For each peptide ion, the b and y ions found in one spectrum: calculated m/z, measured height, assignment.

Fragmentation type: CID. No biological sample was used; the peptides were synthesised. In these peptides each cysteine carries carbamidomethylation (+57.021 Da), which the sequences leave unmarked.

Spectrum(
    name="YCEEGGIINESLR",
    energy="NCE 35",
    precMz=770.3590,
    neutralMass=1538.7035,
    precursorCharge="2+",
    msms=[(288.203, 2.5, "y(2)+"), (324.101, 18.8, "b(2)+"), (366.206, 0.5, "y(6)++"), (375.235, 16.1, "y(3)+"), (451.259, 2.2, "y(8)++"), (453.144, 13.2, "b(3)+"), (504.278, 14.2, "y(4)+"), (544.291, 1.7, "y(10)++"), (582.186, 22.4, "b(4)+"), (618.321, 68.2, "y(5)+"), (639.208, 8.2, "b(5)+"), (688.827, 23.9, "y(12)++"), (696.229, 6.9, "b(6)+"), (731.405, 94.8, "y(6)+"), (809.313, 21.4, "b(7)+"), (844.489, 19.2, "y(7)+"), (901.510, 37.9, "y(8)+"), (922.398, 26.4, "b(8)+"), (958.532, 100.0, "y(9)+"), (1036.440, 6.0, "b(9)+"), (1087.574, 56.0, "y(10)+"), (1165.483, 8.4, "b(10)+"), (1216.617, 62.8, "y(11)+"), (1252.515, 3.1, "b(11)+"), (1365.599, 6.7, "b(12)+"), (1376.647, 0.6, "y(12)+")]
)

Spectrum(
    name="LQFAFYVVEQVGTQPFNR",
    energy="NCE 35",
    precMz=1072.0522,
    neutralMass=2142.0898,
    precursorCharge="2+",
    msms=[(389.218, 0.6, "b(3)+"), (436.230, 0.9, "y(3)+"), (460.255, 0.9, "b(4)+"), (523.773, 0.1, "y(9)++"), (533.283, 100.0, "y(4)+"), (588.294, 0.1, "y(10)++"), (607.324, 0.8, "b(5)+"), (661.342, 17.4, "y(5)+"), (762.389, 22.6, "y(6)+"), (770.387, 3.2, "b(6)+"), (819.411, 64.6, "y(7)+"), (869.456, 8.7, "b(7)+"), (918.479, 18.4, "y(8)+"), (951.481, 2.5, "y(16)++"), (968.524, 14.3, "b(8)+"), (1015.510, 0.3, "y(17)++"), (1046.538, 16.0, "y(9)+"), (1097.567, 8.8, "b(9)+"), (1175.580, 17.3, "y(10)+"), (1225.625, 15.6, "b(10)+"), (1274.649, 12.0, "y(11)+"), (1324.694, 50.0, "b(11)+"), (1373.717, 6.4, "y(12)+"), (1381.715, 16.0, "b(12)+"), (1482.763, 12.7, "b(13)+"), (1536.781, 4.9, "y(13)+"), (1610.821, 57.3, "b(14)+"), (1683.849, 2.0, "y(14)+"), (1707.874, 0.3, "b(15)+"), (1754.886, 1.1, "y(15)+"), (1854.943, 2.5, "b(16)+"), (1901.954, 0.4, "y(16)+"), (1968.985, 2.3, "b(17)+")]
)

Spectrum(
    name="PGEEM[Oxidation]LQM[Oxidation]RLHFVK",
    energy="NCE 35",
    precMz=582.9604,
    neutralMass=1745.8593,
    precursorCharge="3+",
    msms=[(197.128, 1.6, "y(3)++"), (246.181, 3.8, "y(2)+"), (284.124, 7.7, "b(3)+"), (322.200, 3.2, "y(5)++"), (393.250, 4.8, "y(3)+"), (400.250, 1.2, "y(6)++"), (413.167, 8.9, "b(4)+"), (473.768, 5.4, "y(7)++"), (530.309, 8.6, "y(4)+"), (552.744, 22.9, "b(9)++"), (560.202, 10.3, "b(5)+"), (594.340, 4.0, "y(9)++"), (609.286, 6.0, "b(10)++"), (643.393, 4.1, "y(5)+"), (667.857, 24.4, "y(10)++"), (673.286, 3.5, "b(6)+"), (677.816, 32.3, "b(11)++"), (732.379, 24.7, "y(11)++"), (751.350, 57.1, "b(12)++"), (796.900, 24.0, "y(12)++"), (799.494, 1.7, "y(6)+"), (800.884, 100.0, "b(13)++"), (801.345, 100.0, "b(7)+"), (825.411, 63.7, "y(13)++"), (946.529, 1.4, "y(7)+"), (948.380, 1.7, "b(8)+"), (1217.565, 1.5, "b(10)+"), (1463.750, 0.2, "y(11)+")]
)

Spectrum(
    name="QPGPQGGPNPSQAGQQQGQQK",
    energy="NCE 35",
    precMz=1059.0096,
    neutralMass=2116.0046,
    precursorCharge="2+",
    msms=[(380.193, 4.0, "b(4)+"), (403.230, 0.5, "y(3)+"), (460.251, 10.8, "y(4)+"), (508.251, 0.4, "b(5)+"), (565.273, 0.4, "b(6)+"), (588.310, 10.6, "y(5)+"), (594.292, 0.1, "y(11)++"), (622.294, 0.7, "b(7)+"), (642.818, 1.4, "y(12)++"), (716.369, 9.1, "y(6)+"), (719.347, 0.1, "b(8)+"), (748.366, 4.9, "y(14)++"), (776.877, 4.6, "y(15)++"), (805.388, 9.8, "y(16)++"), (833.390, 2.5, "b(9)+"), (844.427, 4.6, "y(7)+"), (869.417, 0.6, "y(17)++"), (901.449, 30.1, "y(8)+"), (917.943, 15.9, "y(18)++"), (930.443, 0.7, "b(10)+"), (946.454, 100.0, "y(19)++"), (972.486, 35.6, "y(9)+"), (994.980, 11.6, "y(20)++"), (1017.475, 2.0, "b(11)+"), (1100.544, 8.8, "y(10)+"), (1145.533, 2.5, "b(12)+"), (1187.576, 3.5, "y(11)+"), (1216.571, 1.3, "b(13)+"), (1273.592, 0.7, "b(14)+"), (1284.629, 52.1, "y(12)+"), (1398.672, 1.7, "y(13)+"), (1401.651, 1.8, "b(15)+"), (1495.725, 14.6, "y(14)+"), (1529.709, 1.0, "b(16)+"), (1552.746, 9.9, "y(15)+"), (1609.768, 12.0, "y(16)+"), (1657.768, 1.0, "b(17)+"), (1714.789, 0.3, "b(18)+"), (1737.826, 0.3, "y(17)+"), (1842.848, 0.1, "b(19)+"), (1891.901, 1.0, "y(19)+")]
)

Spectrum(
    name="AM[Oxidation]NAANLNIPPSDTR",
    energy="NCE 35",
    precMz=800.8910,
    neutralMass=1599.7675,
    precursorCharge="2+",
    msms=[(276.167, 1.6, "y(2)+"), (333.123, 0.3, "b(3)+"), (391.194, 0.2, "y(3)+"), (393.211, 0.2, "y(7)++"), (404.160, 1.0, "b(4)+"), (450.233, 0.1, "y(8)++"), (475.197, 1.1, "b(5)+"), (478.226, 0.4, "y(4)+"), (563.796, 0.2, "y(10)++"), (575.278, 2.6, "y(5)+"), (589.240, 1.3, "b(6)+"), (599.315, 0.8, "y(11)++"), (672.331, 100.0, "y(6)+"), (702.324, 1.9, "b(7)+"), (765.372, 1.4, "y(14)++"), (785.415, 4.8, "y(7)+"), (816.367, 1.9, "b(8)+"), (899.458, 4.7, "y(8)+"), (929.451, 31.0, "b(9)+"), (1012.542, 4.2, "y(9)+"), (1026.504, 1.0, "b(10)+"), (1123.556, 0.4, "b(11)+"), (1126.585, 3.0, "y(10)+"), (1197.622, 2.4, "y(11)+"), (1210.589, 0.4, "b(12)+"), (1268.659, 0.7, "y(12)+"), (1325.615, 2.1, "b(13)+"), (1382.702, 0.6, "y(13)+"), (1426.663, 0.9, "b(14)+")]
)

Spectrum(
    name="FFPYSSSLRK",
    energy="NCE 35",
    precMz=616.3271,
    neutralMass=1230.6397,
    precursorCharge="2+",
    msms=[(295.144, 4.6, "b(2)+"), (303.214, 0.5, "y(2)+"), (339.201, 0.2, "y(6)++"), (392.197, 1.2, "b(3)+"), (416.298, 0.5, "y(3)+"), (420.732, 0.3, "y(7)++"), (469.259, 100.0, "y(8)++"), (503.330, 1.9, "y(4)+"), (542.793, 4.2, "y(9)++"), (543.274, 4.2, "b(9)++"), (555.260, 0.8, "b(4)+"), (590.362, 2.2, "y(5)+"), (642.292, 0.6, "b(5)+"), (677.394, 6.6, "y(6)+"), (729.324, 0.3, "b(6)+"), (816.356, 0.2, "b(7)+"), (840.457, 3.5, "y(7)+"), (929.440, 0.3, "b(8)+"), (937.510, 17.9, "y(8)+"), (1084.579, 0.1, "y(9)+"), (1085.542, 3.1, "b(9)+")]
)

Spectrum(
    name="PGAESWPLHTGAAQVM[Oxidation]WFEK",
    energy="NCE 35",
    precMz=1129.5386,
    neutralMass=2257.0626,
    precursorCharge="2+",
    msms=[(355.161, 10.1, "b(4)+"), (423.224, 10.4, "y(3)+"), (442.193, 8.7, "b(5)+"), (567.272, 3.1, "b(11)++"), (591.784, 2.4, "y(10)++"), (609.303, 24.9, "y(4)+"), (628.273, 22.2, "b(6)+"), (638.309, 0.9, "b(13)++"), (642.308, 4.8, "y(11)++"), (702.339, 6.3, "b(14)++"), (725.325, 2.7, "b(7)+"), (751.873, 7.6, "b(15)++"), (756.339, 16.1, "y(5)+"), (767.380, 4.4, "y(13)++"), (815.906, 15.4, "y(14)++"), (825.391, 8.0, "b(16)++"), (838.409, 13.4, "b(8)+"), (855.407, 17.8, "y(6)+"), (908.946, 23.8, "y(15)++"), (918.430, 12.2, "b(17)++"), (952.462, 35.6, "y(16)++"), (975.468, 58.5, "b(9)+"), (983.466, 23.4, "y(7)+"), (991.965, 15.9, "b(18)++"), (1052.501, 13.6, "y(18)++"), (1054.503, 32.0, "y(8)+"), (1056.486, 60.1, "b(19)++"), (1076.516, 48.4, "b(10)+"), (1133.537, 3.6, "b(11)+"), (1182.561, 35.8, "y(10)+"), (1204.575, 16.5, "b(12)+"), (1275.612, 29.6, "b(13)+"), (1283.609, 44.3, "y(11)+"), (1403.670, 26.2, "b(14)+"), (1420.668, 39.4, "y(12)+"), (1502.739, 42.0, "b(15)+"), (1533.752, 14.0, "y(13)+"), (1630.805, 100.0, "y(14)+"), (1649.774, 9.6, "b(16)+"), (1816.884, 8.8, "y(15)+"), (1835.853, 4.4, "b(17)+"), (1903.916, 10.3, "y(16)+"), (1982.922, 4.7, "b(18)+")]
)